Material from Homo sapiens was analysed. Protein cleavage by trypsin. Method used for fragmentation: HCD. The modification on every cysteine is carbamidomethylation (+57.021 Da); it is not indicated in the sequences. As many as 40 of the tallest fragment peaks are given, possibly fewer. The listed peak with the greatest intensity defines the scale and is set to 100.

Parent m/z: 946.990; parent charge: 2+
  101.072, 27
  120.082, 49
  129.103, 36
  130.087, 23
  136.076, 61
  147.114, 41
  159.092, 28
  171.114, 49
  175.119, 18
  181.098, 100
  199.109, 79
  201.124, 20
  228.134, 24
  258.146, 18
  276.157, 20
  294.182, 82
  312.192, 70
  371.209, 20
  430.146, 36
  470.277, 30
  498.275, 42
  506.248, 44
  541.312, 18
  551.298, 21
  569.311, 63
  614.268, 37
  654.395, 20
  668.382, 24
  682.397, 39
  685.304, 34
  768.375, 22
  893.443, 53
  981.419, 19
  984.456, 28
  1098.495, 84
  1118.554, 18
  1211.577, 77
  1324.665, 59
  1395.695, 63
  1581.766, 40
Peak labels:
| m/z | ion |
|---|---|
| 147.114 | y1 |
| 276.157 | y2 |
| 506.248 | y4 |
| 768.375 | y6 |
| 984.456 | y8 |
| 1098.495 | y9 |
| 1211.577 | y10 |
| 1324.665 | y11 |
| 1395.695 | y12 |
| 1581.766 | y13 |
| 199.109 | b2 |
| 312.192 | b3 |
| 498.275 | b4 |
| 569.311 | b5 |
| 682.397 | b6 |
| 129.103 | y1-18 |
| 130.087 | y1-17 |
| 258.146 | y2-18 |
| 181.098 | b2-18 |
| 294.182 | b3-18 |
| 551.298 | b5-18 |
| 171.114 | a2 |
| 470.277 | a4 |
| 541.312 | a5 |
| 201.124 | int VT |
| 228.134 | int LN |
| 371.209 | int LWA |
| 136.076 | immonium Y |
| 159.092 | immonium W |
Rank 1: PTLWALLNSEYVTEEK, near certain
Modifications: none
Chemical formula: C87H133N19O28
Calculated mass: 1891.9567 Da
Share of listed intensity explained: 79%
Bond coverage: 11 of 15
Source protein: Epiplakin (EPPK1, P58107)
Position in protein: 2120-2135
Protein's organism: Homo sapiens
Order not fixed by the main ion series: P1-T2, S9-E10, Y11-V12, T13-E14